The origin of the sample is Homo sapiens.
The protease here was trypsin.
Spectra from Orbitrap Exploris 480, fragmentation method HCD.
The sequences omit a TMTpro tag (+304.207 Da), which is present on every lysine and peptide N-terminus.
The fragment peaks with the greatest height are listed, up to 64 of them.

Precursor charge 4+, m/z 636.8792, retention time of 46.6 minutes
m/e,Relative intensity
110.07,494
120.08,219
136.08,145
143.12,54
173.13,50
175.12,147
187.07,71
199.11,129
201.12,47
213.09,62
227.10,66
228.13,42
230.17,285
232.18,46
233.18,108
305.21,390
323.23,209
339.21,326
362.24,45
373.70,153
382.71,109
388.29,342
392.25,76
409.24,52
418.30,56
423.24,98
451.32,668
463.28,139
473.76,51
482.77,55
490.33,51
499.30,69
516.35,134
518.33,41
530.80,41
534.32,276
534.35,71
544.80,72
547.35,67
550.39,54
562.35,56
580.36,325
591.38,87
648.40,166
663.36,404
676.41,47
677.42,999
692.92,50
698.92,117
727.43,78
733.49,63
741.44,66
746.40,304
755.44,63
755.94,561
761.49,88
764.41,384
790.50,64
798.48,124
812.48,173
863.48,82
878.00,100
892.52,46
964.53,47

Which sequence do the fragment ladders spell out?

With m/z 636.8792 and charge 4+, the precursor has a neutral mass of 2543.488 Da.

y series, C-terminal residue first, counted from water plus a proton (19.018):
y1 451.32: +432.30 = K(+304.21)
y2 580.36: +129.04 = E
y3 677.42: +97.06 = P
y4 790.50: +113.08 = L/I
From: last y ion; to: whole peptide (MH+); difference: 1753.99 = unidentified residues

From a start of one proton (1.007), the b ions read from the N-terminal end:
b1 392.25: +391.24 = S with the terminal +304.21
b2 463.28: +71.03 = A
b3 534.32: +71.04 = A
b4 663.36: +129.04 = E
b5 764.41: +101.05 = T
b6 863.48: +99.07 = V
b7 964.53: +101.05 = T

From b 964.53, y 790.50 and the neutral mass: 790.47 = unidentified residues

Putting the steps together: SAAETVT[gap 790.47]LPEK. This is not a full sequence. Any L could be I.

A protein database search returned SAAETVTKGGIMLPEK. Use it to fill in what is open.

K(+304.21)GGIM weighs 790.470, for the gap of 790.47.
Peptide mass: 2543.481 Da (calculated).

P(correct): 99%
Marked peaks: internal TV-CO = 173.13 | internal PE-CO = 199.11 | internal TV = 201.12 | internal PE = 227.10 | internal GGI = 228.13 | cleaved tag = 305.21 | y3 2+ = 339.21 | b1 = 392.25 | y1 = 451.32 | b2 = 463.28 | internal KG = 490.33 | internal TK-H2O = 516.35 | b3 = 534.32 | internal TK = 534.35 | internal KGG = 547.35 | y2-H2O = 562.35 | y2 = 580.36 | internal TKG = 591.38 | internal TKGG = 648.40 | b4 = 663.36 | y3 = 677.42 | b8 2+ = 698.92 | b9 2+ = 727.43 | b5-H2O = 746.40 | b10 2+ = 755.94 | b5 = 764.41 | y4 = 790.50 | b11 2+ = 812.48 | b6 = 863.48 | b12 2+ = 878.00 | b7 = 964.53